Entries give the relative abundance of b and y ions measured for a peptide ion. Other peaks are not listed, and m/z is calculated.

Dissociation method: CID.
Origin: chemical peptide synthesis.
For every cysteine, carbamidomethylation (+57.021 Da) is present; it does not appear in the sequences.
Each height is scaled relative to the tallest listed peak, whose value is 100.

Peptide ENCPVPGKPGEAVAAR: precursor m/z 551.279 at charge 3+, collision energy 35
208.634   2% = y4 2+
244.093   2% = b2
246.156   2% = y2
317.193   1% = y3
385.711   35% = y8 2+
404.123   15% = b3
416.262   2% = y4
449.759   4% = y9 2+
478.270   8% = y10 2+
487.299   3% = y5
501.176   2% = b4
518.748   1% = b10 2+
526.796   100% = y11 2+
576.330   3% = y12 2+
583.269   10% = b11 2+
600.245   6% = b5
616.341   1% = y6
624.857   73% = y13 2+
668.322   1% = b13 2+
703.840   5% = b14 2+
704.872   10% = y14 2+
739.359   3% = b15 2+
770.416   4% = y8
955.532   2% = y10

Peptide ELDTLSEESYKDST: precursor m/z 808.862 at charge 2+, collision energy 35
322.124   2% = y3
358.161   3% = b3
415.182   2% = y7 2+
450.219   16% = y4
459.209   5% = b4
572.293   11% = b5
579.762   3% = y10 2+
613.283   16% = y5
630.286   3% = y11 2+
648.304   4% = b11 2+
659.325   10% = b6
687.799   8% = y12 2+
700.315   35% = y6
705.817   30% = b12 2+
744.341   14% = y13 2+
749.333   100% = b13 2+
788.367   16% = b7
829.357   10% = y7
917.410   11% = b8
958.400   13% = y8
1004.442   9% = b9
1045.432   44% = y9
1158.516   10% = y10
1167.505   7% = b10
1259.564   5% = y11
1295.600   11% = b11
1374.591   7% = y12
1410.627   13% = b12
1497.659   2% = b13

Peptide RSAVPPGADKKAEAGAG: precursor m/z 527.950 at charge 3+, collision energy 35
244.140   1% = b2
256.153   9% = b5 2+
275.135   2% = y4
304.679   2% = b6 2+
315.178   5% = b3
333.190   4% = b7 2+
366.206   10% = y8 2+
368.709   3% = b8 2+
404.178   2% = y5
414.246   100% = b4
423.719   5% = y9 2+
459.238   6% = y10 2+
475.215   7% = y6
487.749   4% = y11 2+
490.270   6% = b10 2+
511.299   13% = b5
536.275   1% = y12 2+
554.317   5% = b11 2+
584.801   35% = y13 2+
589.836   6% = b12 2+
603.310   6% = y7
654.357   16% = b13 2+
665.373   9% = b7
689.875   24% = b14 2+
713.370   5% = y16 2+
718.386   22% = b15 2+
731.405   3% = y8
736.410   4% = b8
753.905   2% = b16 2+
846.432   6% = y9
851.437   11% = b9
917.469   2% = y10
974.490   6% = y11
1071.543   6% = y12

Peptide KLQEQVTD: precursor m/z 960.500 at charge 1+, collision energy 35
370.245   7% = b3
499.287   17% = b4
627.346   19% = b5
719.321   5% = y6
726.414   100% = b6
827.462   71% = b7
832.405   6% = y7

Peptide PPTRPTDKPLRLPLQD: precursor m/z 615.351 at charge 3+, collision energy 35
262.103   5% = y2
383.198   34% = b7 2+
447.246   29% = b8 2+
452.262   5% = b4
472.240   11% = y4
476.285   24% = y8 2+
495.772   8% = b9 2+
540.332   26% = y9 2+
549.314   16% = b5
552.314   8% = b10 2+
585.324   11% = y5
597.846   18% = y10 2+
630.365   21% = b11 2+
650.362   3% = b6
686.907   26% = b12 2+
696.896   5% = y12 2+
735.433   8% = b13 2+
741.425   5% = y6
765.389   24% = b7
774.946   3% = y13 2+
791.975   90% = b14 2+
825.470   8% = y14 2+
854.509   5% = y7
856.004   24% = b15 2+
873.997   100% = y15 2+
893.484   21% = b8
951.562   37% = y8
1079.657   11% = y9

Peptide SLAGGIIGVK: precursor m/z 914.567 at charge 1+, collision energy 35
272.160   1% = b3
303.203   39% = y3
329.182   4% = b4
386.203   13% = b5
416.287   92% = y4
499.287   87% = b6
529.371   13% = y5
586.392   20% = y6
612.372   59% = b7
643.414   62% = y7
669.393   100% = b8
714.451   73% = y8
768.461   62% = b9
827.535   4% = y9

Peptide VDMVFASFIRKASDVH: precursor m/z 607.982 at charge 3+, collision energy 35
215.103   7% = b2
255.145   10% = y2
346.143   13% = b3
406.722   1% = y7 2+
445.212   7% = b4
457.204   1% = y4
463.264   1% = y8 2+
528.241   4% = y5
536.799   31% = y9 2+
580.315   8% = y10 2+
583.805   3% = b10 2+
592.280   5% = b5
615.833   4% = y11 2+
647.852   1% = b11 2+
656.336   2% = y6
663.317   2% = b6
683.371   3% = b12 2+
689.367   90% = y12 2+
726.887   2% = b13 2+
738.902   59% = y13 2+
750.349   2% = b7
784.401   62% = b14 2+
804.422   100% = y14 2+
812.437   2% = y7
833.935   6% = b15 2+

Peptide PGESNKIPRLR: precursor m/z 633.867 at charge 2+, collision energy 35
284.124   8% = b3
288.203   6% = y2
327.724   1% = y5 2+
371.156   5% = b4
391.772   4% = y6 2+
412.219   2% = b8 2+
444.304   3% = y3
448.793   9% = y7 2+
485.199   10% = b5
490.270   3% = b9 2+
492.309   100% = y8 2+
541.357   53% = y4
546.812   33% = b10 2+
556.830   18% = y9 2+
585.341   21% = y10 2+
613.294   48% = b6
654.441   15% = y5
726.378   17% = b7
782.536   11% = y6
823.431   4% = b8
896.579   4% = y7
979.532   7% = b9
983.611   4% = y8
1092.616   19% = b10
1112.653   1% = y9

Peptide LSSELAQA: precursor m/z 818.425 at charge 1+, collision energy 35
288.155   23% = b3
289.151   30% = y3
402.235   36% = y4
417.198   67% = b4
530.282   82% = b5
531.277   16% = y5
601.319   100% = b6
618.309   6% = y6
705.341   6% = y7
729.378   45% = b7

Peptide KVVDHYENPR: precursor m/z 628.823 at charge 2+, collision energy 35
228.171   2% = b2
272.172   9% = y2
327.239   8% = b3
371.698   3% = b6 2+
386.215   12% = y3
408.193   18% = y6 2+
442.266   38% = b4
465.707   8% = y7 2+
515.257   37% = y4
564.775   23% = y9 2+
579.325   19% = b5
678.321   25% = y5
742.388   5% = b6
815.379   100% = y6
871.431   15% = b7
930.406   41% = y7
985.474   5% = b8
1029.475   25% = y8
1082.526   2% = b9
1128.543   5% = y9

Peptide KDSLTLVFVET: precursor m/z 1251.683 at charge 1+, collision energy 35
545.293   2% = b5
658.377   10% = b6
757.445   46% = b7
904.514   40% = b8
1003.582   100% = b9
1132.625   88% = b10